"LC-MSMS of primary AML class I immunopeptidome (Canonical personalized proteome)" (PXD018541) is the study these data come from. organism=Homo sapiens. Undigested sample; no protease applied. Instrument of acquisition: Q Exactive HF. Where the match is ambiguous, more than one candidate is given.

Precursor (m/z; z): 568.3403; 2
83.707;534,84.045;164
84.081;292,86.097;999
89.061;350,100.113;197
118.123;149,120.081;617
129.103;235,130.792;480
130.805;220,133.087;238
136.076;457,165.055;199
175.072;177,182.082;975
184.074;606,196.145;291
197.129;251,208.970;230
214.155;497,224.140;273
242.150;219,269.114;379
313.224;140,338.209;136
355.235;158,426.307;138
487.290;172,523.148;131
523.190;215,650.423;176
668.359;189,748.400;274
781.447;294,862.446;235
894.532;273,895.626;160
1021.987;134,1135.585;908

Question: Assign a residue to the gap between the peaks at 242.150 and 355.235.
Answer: Taking the difference yields 113.085, in agreement with leucine or isoleucine (L/I), residue mass 113.084.

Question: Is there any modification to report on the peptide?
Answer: None.

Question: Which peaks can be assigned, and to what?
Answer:
imm Q-NH3	84.045
imm K-NH3	84.081
imm L/I	86.097
imm Y	136.076
y1	182.082
a2	214.155
b2-H2O	224.140
b2	242.150
y2	269.114
LKA internal	313.224
b3-NH3	338.209
b3	355.235
ILKA internal	426.307
b6-NH3	650.423
y6	668.359
y7	781.447
y8	894.532

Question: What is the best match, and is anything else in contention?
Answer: {"QLILKAISSY": "99%"}